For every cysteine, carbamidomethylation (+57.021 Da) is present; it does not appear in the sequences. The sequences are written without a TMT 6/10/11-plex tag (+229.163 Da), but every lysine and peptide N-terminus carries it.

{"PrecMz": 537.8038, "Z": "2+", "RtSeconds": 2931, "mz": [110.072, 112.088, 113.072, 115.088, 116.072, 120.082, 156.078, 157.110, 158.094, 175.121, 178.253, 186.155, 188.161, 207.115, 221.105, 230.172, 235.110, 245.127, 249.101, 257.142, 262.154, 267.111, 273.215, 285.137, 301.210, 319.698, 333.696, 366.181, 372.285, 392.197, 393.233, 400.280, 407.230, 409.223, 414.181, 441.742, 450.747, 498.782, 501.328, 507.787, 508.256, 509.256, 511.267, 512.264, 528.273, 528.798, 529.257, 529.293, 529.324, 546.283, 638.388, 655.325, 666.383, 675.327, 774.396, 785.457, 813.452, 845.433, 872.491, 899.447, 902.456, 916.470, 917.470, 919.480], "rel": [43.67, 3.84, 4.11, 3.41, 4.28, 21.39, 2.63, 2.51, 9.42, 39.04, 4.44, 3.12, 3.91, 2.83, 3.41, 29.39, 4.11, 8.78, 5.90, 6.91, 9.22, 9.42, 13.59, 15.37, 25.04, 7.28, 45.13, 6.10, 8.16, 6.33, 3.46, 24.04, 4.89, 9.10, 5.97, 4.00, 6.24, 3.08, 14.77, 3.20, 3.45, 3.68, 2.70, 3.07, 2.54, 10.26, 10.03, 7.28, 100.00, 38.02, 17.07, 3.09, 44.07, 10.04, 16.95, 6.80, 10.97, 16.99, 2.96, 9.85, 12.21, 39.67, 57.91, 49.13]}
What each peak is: 175.12 [y_1] | 262.15 [y_2] | 409.22 [y_3] | 546.28 [y_4] | 675.33 [y_5] | 774.40 [y_6] | 301.21 [b_1] | 400.28 [b_2] | 529.32 [b_3] | 666.38 [b_4] | 333.70 [b_4++] | 813.45 [b_5] | 407.23 [b_5++] | 450.75 [b_6++] | 157.11 [y_1-H2O] | 158.09 [y_1-NH3] | 245.13 [y_2-NH3] | 392.20 [y_3-NH3] | 528.27 [y_4-H2O] | 529.26 [y_4-NH3] | 441.74 [b_6-H2O++] | 273.22 [a_1] | 372.29 [a_2] | 501.33 [a_3] | 638.39 [a_4] | 785.46 [a_5] | 528.80 [p-H2O++] | 529.29 [p-NH3++] | 207.12 [int FS-CO] | 235.11 [int FS] | 249.10 [int EH-H2O] | 257.14 [int HF-CO] | 267.11 [int EH] | 285.14 [int HF] | 366.18 [int VEH] | 414.18 [int EHF] | 110.07 [imm(H)] | 112.09 [imm(R-NH3)] | 120.08 [imm(F)] | 230.17 [tag ion]
Interpretation: AVEHFSR
Estimated confidence: high
PTMs: only the fixed ones
Chemical formula: C45[13C]4H76N13[15N]O13
Error: +10.2 ppm
Explained intensity: 72%
Bond coverage: 6 of 6
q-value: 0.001
Protein's organism: Desulfitobacterium hafniense
Precursor neutral mass: 1073.593 Da
Residues the ladder does not order: none

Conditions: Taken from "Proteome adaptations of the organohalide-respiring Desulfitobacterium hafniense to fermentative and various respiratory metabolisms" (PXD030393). organism=Desulfitobacterium hafniense DCB-2. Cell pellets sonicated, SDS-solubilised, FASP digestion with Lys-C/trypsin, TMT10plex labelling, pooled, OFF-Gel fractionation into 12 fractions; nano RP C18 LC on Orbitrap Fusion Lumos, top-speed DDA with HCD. Conditions of this sample: strain: DCB-2; material: cells; extract: OFF-Gel peptide fraction; fraction: 10. Proteins were cut into peptides with trypsin. Measured on Orbitrap Fusion Lumos (HCD).